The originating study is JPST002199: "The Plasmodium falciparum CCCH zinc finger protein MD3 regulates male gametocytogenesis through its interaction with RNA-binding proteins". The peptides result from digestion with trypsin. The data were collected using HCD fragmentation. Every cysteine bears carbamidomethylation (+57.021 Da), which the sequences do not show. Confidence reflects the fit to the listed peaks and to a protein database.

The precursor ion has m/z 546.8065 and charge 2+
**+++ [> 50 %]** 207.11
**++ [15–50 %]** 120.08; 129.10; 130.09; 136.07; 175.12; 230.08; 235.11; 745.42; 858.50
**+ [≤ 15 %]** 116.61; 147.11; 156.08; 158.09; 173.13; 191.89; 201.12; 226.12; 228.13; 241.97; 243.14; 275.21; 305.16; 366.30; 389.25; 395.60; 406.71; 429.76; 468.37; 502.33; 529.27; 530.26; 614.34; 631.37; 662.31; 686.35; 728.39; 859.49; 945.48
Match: SFINELNKK
Assignment confidence: confident
Mods: none; Molecular formula: C49H81N13O15; Theoretical neutral mass: 1091.5975 Da; Precursor error: +0.9 ppm; Share of listed intensity explained: 69%; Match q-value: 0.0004; Neutral mass: 1091.598 Da; Order not shown by the fragments: S1-F2
Explained peaks: 147.11 [y1] | 275.21 [y2] | 389.25 [y3] | 502.33 [y4] | 631.37 [y5] | 745.42 [y6] | 858.50 [y7] | 429.76 [y7 2+] | 235.11 [b2] | 129.10 [y1-H2O] | 130.09 [y1-NH3] | 614.34 [y5-NH3] | 728.39 [y6-NH3] | 686.35 [b6-H2O] | 207.11 [a2] | 228.13 [int IN] | 243.14 [int NK] | 120.08 [Imm-F]